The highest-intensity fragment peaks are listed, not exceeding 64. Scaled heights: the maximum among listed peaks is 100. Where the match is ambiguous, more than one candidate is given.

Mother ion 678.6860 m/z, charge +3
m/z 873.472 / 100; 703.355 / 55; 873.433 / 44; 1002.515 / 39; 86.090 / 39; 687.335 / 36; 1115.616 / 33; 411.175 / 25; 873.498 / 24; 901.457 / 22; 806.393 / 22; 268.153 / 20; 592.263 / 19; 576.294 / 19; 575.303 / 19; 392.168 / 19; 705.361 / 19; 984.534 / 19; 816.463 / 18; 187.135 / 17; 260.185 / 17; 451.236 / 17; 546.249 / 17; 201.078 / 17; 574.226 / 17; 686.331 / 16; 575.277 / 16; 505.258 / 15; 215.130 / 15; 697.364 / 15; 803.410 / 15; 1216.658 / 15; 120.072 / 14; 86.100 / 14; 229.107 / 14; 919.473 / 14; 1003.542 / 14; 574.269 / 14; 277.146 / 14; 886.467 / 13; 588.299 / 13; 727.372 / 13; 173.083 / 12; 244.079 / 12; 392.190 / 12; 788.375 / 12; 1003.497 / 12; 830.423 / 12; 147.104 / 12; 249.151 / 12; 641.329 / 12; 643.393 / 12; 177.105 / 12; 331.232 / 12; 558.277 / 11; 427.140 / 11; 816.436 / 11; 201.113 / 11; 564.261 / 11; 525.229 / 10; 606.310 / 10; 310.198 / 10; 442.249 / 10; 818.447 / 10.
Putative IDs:
  EAIDYLLTLEGLQDEALK (confidence 0.99)
Modifications: none
Elemental formula: C91H148N20O32
Monoisotopic mass: 2033.0569 Da
Bond coverage: 9 of 17
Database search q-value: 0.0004
Measured neutral mass: 2033.036 Da
Order taken from the database: E1-Y5, D14-E15, A16-K18
Marked peaks: 873.47 [y8]; 703.36 [y6]; 1002.52 [y9]; 687.34 [b6-H2O]; 1115.62 [y10]; 901.46 [b8-H2O]; 592.26 [b5]; 575.30 [y5]; 686.33 [y6-NH3]; 1216.66 [y11]; 919.47 [b8]; 331.23 [y3]; 558.28 [y5-NH3]; 816.44 [y7]

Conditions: Conditions of this sample: organism: Helicobacter pylori. The proteins had been digested by trypsin.